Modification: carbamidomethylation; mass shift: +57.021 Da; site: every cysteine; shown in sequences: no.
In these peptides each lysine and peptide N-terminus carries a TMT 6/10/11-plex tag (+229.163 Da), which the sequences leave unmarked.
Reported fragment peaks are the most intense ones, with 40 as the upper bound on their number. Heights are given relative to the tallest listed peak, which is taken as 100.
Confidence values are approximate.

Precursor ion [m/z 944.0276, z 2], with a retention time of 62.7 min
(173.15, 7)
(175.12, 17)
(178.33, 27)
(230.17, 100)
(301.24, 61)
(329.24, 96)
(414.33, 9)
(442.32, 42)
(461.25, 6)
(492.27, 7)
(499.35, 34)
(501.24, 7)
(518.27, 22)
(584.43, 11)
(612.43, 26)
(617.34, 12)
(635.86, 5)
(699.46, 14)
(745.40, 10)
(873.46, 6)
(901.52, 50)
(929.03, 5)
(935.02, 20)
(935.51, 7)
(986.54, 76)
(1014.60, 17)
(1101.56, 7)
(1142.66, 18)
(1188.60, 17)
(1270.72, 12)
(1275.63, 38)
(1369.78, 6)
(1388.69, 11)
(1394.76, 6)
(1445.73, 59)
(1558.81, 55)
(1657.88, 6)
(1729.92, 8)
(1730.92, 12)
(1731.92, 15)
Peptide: VIGLSSDLQQVGGASAR, probability 99%
Mods: only the fixed ones
Calculated monoisotopic mass: 1886.0424 Da
Precursor error: -0.9 ppm
Bond coverage: 13 of 16
Order taken from the database: G13-A16
Peaks accounted for:
| m/z | ion |
|---|---|
| 175.12 | y1 |
| 230.17 | cleaved tag |
| 301.24 | a1 |
| 329.24 | b1 |
| 414.33 | a2 |
| 442.32 | b2 |
| 461.25 | y5 |
| 499.35 | b3 |
| 501.24 | y6-NH3 |
| 518.27 | y6 |
| 584.43 | a4 |
| 612.43 | b4 |
| 617.34 | y7 |
| 699.46 | b5 |
| 745.40 | y8 |
| 873.46 | y9 |
| 901.52 | b7 |
| 935.02 | precursor-H2O^2 |
| 935.51 | precursor-NH3^2 |
| 986.54 | y10 |
| 1014.60 | b8 |
| 1101.56 | y11 |
| 1142.66 | b9 |
| 1188.60 | y12 |
| 1270.72 | b10 |
| 1275.63 | y13 |
| 1369.78 | b11 |
| 1445.73 | y15 |
| 1558.81 | y16 |

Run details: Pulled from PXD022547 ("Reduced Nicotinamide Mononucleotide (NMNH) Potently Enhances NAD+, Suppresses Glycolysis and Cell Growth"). The sample originates from Homo sapiens. Proteins extracted in 8 M urea, reduced, alkylated, trypsin digested 14 h, TMT sixplex labelled, pooled, desalted, HPLC fractionated; nano-LC-MS/MS on Orbitrap Fusion Lumos in data-dependent acquisition. Proteins were digested with trypsin. Tandem mass spectra were obtained on Orbitrap Fusion Lumos by means of HCD fragmentation.